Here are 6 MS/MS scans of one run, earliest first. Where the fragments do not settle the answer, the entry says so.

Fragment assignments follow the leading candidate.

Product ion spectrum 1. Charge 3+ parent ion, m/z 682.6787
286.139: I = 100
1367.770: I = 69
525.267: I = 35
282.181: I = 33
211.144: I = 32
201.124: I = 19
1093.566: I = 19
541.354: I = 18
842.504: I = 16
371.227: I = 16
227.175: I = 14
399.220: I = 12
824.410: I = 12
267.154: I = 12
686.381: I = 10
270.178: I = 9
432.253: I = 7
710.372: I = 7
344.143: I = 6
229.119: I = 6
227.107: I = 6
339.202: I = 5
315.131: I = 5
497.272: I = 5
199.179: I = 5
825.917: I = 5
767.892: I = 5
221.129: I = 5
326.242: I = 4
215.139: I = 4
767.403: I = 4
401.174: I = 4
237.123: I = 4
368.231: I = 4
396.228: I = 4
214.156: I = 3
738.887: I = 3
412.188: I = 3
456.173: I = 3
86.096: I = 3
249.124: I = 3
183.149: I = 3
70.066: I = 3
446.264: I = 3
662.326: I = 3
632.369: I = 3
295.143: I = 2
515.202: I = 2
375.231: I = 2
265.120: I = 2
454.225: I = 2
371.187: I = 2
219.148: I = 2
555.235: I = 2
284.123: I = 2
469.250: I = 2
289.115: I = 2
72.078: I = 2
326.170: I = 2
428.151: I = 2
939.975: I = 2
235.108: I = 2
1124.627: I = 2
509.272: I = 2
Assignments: no ion series assigned
Call: unassigned

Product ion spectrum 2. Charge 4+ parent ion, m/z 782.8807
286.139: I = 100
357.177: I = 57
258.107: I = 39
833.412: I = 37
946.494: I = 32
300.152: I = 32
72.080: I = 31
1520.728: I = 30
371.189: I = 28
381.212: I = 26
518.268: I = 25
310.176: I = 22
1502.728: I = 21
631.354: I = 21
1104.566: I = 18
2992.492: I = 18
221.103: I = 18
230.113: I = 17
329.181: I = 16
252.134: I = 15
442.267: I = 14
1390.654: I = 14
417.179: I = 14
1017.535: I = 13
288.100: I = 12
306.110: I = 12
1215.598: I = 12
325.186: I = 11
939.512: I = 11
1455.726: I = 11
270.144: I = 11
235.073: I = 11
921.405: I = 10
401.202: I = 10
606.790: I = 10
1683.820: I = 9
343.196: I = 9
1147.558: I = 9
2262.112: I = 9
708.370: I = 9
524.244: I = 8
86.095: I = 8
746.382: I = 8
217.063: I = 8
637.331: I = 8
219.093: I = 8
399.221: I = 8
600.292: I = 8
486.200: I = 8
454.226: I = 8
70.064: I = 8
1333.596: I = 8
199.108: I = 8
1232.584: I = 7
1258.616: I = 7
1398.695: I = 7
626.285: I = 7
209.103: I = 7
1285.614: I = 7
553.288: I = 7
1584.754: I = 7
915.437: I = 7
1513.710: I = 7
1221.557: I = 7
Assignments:
- y2, 310.18
- y3, 381.21
- y4, 518.27
- y5, 631.35
- y6, 746.38
- y7, 833.41
- y8, 946.49
- y9, 1017.54
- y10, 1104.57
- y14, 1520.73
- b3, 286.14
- b4, 357.18
- y14-H2O, 1502.73
- a4, 329.18
- PT internal, 199.11
- AH internal, 209.10
- M(+15.99)S-H2O internal, 217.06
- TQ internal, 230.11
- M(+15.99)S internal, 235.07
- PTA-H2O internal, 252.13
- ADA internal, 258.11
- PTA internal, 270.14
- AM(+15.99)S-H2O internal, 288.10
- DAL internal, 300.15
- AM(+15.99)S internal, 306.11
- LTQ-H2O internal, 325.19
- LTQ internal, 343.20
- ADAL internal, 371.19
- DALT internal, 401.20
- PTAM(+15.99) internal, 417.18
- imm. P, 70.06
- imm. V, 72.08
- imm. L/I, 86.10
Call: VADALTQAVAHM(+57.02)DDLPTAM(+15.99)SALSDLHAYK
Confidence: 0.15
Not ruled out: VADALTQAVAH(+57.02)MDDLPTAM(+15.99)SALSDLHAYK (prob. 0.10); VADALTQAVAHMD(+57.02)DLPTAM(+15.99)SALSDLHAYK (prob. 0.05); VADALTQAVAHMDD(+57.02)LPTAM(+15.99)SALSDLHAYK (prob. 0.05); none of these (prob. 0.65)

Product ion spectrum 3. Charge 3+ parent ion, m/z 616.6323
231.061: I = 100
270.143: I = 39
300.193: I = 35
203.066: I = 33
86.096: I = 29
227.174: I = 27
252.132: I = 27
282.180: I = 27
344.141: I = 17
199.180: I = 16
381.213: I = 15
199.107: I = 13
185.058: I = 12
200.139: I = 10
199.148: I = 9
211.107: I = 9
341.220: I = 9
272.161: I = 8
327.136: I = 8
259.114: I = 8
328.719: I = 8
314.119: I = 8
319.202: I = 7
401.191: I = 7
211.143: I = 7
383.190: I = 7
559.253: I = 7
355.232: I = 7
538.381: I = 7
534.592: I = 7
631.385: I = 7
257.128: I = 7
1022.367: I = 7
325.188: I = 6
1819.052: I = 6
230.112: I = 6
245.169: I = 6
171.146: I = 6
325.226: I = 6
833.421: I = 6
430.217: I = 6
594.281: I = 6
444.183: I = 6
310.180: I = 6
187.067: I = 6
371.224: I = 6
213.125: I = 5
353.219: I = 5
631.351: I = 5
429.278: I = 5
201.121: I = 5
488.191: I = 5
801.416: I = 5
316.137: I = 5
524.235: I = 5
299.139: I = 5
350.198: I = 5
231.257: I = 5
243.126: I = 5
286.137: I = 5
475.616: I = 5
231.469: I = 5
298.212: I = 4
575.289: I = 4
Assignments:
- y2, 310.18
- y3, 381.21
- y5, 631.35
- y7, 833.42
- b2, 231.06
- b3, 344.14
- b5-H2O, 524.24
- a2, 203.07
- PTA-H2O internal, 252.13
- PTA internal, 270.14
- SAL internal, 272.16
- PTAMSA internal, 559.25
- imm. L/I, 86.10
Call: DDLPTAMSALSDLHAYK
Confidence: 0.75
Not ruled out: none of these (prob. 0.25)

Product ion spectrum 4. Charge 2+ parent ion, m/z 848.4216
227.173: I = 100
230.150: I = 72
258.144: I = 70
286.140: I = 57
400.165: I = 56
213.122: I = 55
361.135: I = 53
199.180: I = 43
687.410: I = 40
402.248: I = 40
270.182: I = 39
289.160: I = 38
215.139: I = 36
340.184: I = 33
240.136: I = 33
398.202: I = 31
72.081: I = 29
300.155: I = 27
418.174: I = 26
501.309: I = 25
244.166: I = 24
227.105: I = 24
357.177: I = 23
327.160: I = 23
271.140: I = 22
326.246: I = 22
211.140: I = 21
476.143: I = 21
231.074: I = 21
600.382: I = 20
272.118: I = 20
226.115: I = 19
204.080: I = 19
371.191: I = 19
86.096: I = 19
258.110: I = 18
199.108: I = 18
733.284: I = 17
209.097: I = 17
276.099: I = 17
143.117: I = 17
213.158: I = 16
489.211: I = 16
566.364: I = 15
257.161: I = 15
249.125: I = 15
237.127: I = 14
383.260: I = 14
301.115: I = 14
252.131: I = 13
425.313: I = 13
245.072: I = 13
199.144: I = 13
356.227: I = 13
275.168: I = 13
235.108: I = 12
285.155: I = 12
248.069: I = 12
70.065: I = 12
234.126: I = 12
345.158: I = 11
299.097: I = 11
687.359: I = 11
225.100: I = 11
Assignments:
- y2, 289.16
- y3, 402.25
- y4, 501.31
- y5, 600.38
- y6, 687.41
- b2, 258.14
- b3, 418.17
- b4, 489.21
- b6, 733.28
- b2-H2O, 240.14
- b3-H2O, 400.17
- a1, 143.12
- a2, 230.15
- C(+57.02)AED internal, 476.14
- imm. V, 72.08
- imm. L/I, 86.10
Call: (+57.02)-LSC(+57.02)AEDYLSVVLNR
Confidence: 0.75
Not ruled out: none of these (prob. 0.25)

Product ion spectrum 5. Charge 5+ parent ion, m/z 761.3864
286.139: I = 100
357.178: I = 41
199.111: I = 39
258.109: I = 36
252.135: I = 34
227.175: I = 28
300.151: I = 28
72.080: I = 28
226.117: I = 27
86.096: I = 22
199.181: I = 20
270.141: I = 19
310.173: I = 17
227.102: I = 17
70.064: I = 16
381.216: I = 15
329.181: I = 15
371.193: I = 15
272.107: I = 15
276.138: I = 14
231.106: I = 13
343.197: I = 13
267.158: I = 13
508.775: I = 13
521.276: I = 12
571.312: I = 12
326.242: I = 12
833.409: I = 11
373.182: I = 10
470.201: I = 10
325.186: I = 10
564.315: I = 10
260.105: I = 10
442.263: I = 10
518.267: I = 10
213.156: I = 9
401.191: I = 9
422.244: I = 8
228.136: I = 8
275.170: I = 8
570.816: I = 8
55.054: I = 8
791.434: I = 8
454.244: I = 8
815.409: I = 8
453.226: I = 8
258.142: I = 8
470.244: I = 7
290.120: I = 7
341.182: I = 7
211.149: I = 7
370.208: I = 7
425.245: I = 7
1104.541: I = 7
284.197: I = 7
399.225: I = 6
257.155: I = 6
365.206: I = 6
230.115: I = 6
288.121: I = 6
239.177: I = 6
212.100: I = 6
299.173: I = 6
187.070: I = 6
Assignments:
- y2, 275.17
- y3, 422.24
- y5, 564.32
- y7, 791.43
- y9++, 508.78
- b2, 227.10
- b9++, 521.28
- b10++, 570.82
- y2-NH3, 258.14
- b4-H2O, 470.20
- a2, 199.11
- LLG internal, 284.20
- VQA internal, 299.17
- PQV internal, 325.19
- VQAA internal, 370.21
- imm. P, 70.06
- imm. V, 72.08
- imm. L/I, 86.10
Call: PENFRLLGNVLVC(+57.02)VLAHHFGHDFNPQVQAAFQK
Confidence: 0.75
Not ruled out: none of these (prob. 0.25)

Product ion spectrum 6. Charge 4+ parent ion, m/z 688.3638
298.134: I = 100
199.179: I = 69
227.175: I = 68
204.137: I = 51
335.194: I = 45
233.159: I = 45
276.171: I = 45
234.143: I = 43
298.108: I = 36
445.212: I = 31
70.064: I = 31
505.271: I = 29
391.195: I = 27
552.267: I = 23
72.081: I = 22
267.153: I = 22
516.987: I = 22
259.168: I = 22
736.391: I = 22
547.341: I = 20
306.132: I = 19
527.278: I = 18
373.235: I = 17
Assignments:
- y2, 234.14
- y3, 335.19
- y5, 547.34
- b3, 298.13
- b4, 445.21
- DKF internal, 391.20
- imm. P, 70.06
- imm. V, 72.08
Call: PAEFTPAVHASLDKFFSAVSTVLTSK
Confidence: 0.60
Not ruled out: none of these (prob. 0.40)

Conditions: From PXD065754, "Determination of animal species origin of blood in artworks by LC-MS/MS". Conditions of this sample: extract: tryptic peptide digest. Digestion protease: trypsin. These spectra were measured on timsTOF HT.